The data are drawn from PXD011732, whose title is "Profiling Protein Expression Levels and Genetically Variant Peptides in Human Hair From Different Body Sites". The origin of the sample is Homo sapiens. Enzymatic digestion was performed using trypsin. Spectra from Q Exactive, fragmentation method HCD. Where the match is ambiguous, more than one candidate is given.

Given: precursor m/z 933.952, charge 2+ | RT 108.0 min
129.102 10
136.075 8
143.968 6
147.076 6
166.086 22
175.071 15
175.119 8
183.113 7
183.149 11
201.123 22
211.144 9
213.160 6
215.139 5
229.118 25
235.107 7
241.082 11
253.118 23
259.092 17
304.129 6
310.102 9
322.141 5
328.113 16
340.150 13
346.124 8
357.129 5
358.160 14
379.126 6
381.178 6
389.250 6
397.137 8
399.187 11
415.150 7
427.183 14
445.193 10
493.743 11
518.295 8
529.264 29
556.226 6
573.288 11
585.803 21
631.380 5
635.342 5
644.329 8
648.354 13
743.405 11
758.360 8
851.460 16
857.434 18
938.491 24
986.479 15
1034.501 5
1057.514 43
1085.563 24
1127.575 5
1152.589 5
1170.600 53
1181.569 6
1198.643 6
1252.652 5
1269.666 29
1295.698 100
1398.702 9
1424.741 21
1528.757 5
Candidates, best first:
* KSDLEANVEALVEESSF | confident, 99%
PTMs: none
Molecular formula: C80H127N19O32
Calculated mass: 1865.8895 Da
Explained intensity: 44%
Backbone bonds with an ion: 12 of 16
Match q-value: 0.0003
Annotation: {"166.086": "y1", "235.107": "y2-18", "253.118": "y2", "322.141": "y3-18", "328.113": "internal EES-18", "340.150": "y3", "346.124": "internal EES", "358.160": "internal DLE", "445.193": "internal SDLE", "493.743": "b9^2", "529.264": "b10^2", "573.288": "b5", "585.803": "b11^2", "635.342": "b12^2", "644.329": "b6", "758.360": "b7", "857.434": "b8", "986.479": "b9", "1057.514": "b10", "1152.589": "b11-18", "1170.600": "b11", "1252.652": "b12-17", "1269.666": "b12", "1398.702": "b13"}